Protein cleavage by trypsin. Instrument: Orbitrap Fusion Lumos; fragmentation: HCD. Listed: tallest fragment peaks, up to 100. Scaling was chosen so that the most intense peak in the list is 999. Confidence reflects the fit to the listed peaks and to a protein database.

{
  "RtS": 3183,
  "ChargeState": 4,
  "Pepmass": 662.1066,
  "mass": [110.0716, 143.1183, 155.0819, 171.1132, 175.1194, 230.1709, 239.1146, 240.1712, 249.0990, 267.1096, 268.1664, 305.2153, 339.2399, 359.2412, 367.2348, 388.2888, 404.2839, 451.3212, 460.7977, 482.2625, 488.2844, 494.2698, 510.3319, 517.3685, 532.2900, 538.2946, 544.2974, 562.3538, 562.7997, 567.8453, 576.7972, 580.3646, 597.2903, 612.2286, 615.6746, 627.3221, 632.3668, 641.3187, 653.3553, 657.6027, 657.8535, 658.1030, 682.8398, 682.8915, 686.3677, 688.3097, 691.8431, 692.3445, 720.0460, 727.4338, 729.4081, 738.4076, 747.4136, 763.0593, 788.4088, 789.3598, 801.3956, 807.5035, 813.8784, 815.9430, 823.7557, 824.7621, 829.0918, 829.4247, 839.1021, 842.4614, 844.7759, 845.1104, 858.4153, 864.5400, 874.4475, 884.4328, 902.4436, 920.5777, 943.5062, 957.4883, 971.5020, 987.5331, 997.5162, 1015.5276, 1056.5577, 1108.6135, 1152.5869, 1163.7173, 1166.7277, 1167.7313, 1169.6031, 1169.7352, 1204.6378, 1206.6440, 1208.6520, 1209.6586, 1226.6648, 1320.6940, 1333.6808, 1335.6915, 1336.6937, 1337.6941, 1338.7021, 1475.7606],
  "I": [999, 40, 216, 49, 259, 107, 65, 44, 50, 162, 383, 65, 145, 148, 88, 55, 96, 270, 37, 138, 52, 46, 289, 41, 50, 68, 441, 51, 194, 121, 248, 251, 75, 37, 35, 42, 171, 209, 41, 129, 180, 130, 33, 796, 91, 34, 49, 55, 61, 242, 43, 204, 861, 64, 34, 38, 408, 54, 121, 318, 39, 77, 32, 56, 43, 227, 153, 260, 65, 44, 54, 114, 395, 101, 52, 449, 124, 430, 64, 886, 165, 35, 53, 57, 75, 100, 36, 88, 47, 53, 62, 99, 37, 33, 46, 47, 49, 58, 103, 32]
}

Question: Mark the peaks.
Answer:
175.1194 → y1
359.2412 → y3
488.2844 → y4
460.7977 → y5^2+
510.3319 → y6^2+
567.8453 → y7^2+
632.3668 → y8^2+
682.8915 → y9^2+
747.4136 → y10^2+
815.9430 → y11^2+
544.2974 → y11^3+
615.6746 → y13^3+
844.7759 → y19^3+
171.1132 → b2
686.3677 → b6
801.3956 → b7
902.4436 → b8
1015.5276 → b9
1152.5869 → b10
576.7972 → b10^2+
641.3187 → b11^2+
691.8431 → b12^2+
813.8784 → b14^2+
720.0460 → b16^3+
763.0593 → b17^3+
738.4076 → y10-H2O^2+
884.4328 → b8-H2O
997.5162 → b9-H2O
682.8398 → b12-H2O^2+
143.1183 → a2
874.4475 → a8
987.5331 → a9
657.6027 → p-H2O^4+
657.8535 → p-NH3^4+
239.1146 → HE-CO internal
249.0990 → HE-H2O internal
267.1096 → HE internal
562.3538 → K(+304.21)E internal
110.0716 → imm H
305.2153 → intact tag
658.1030 → p-NH3^4+ M+1
692.3445 → b12^2+ M+1
845.1104 → y19^3+ M+1

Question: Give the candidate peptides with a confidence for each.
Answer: LGLMRDDTLHETEDVK(+304.21)EAIR, probability 99%

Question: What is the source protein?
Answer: Cytochrome b-c1 complex subunit 7 (Uqcrb, Q9D855), residues 30 to 49.

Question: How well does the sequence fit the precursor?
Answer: Referenced to the computed m/z of 662.1027, the error is +6.0 ppm.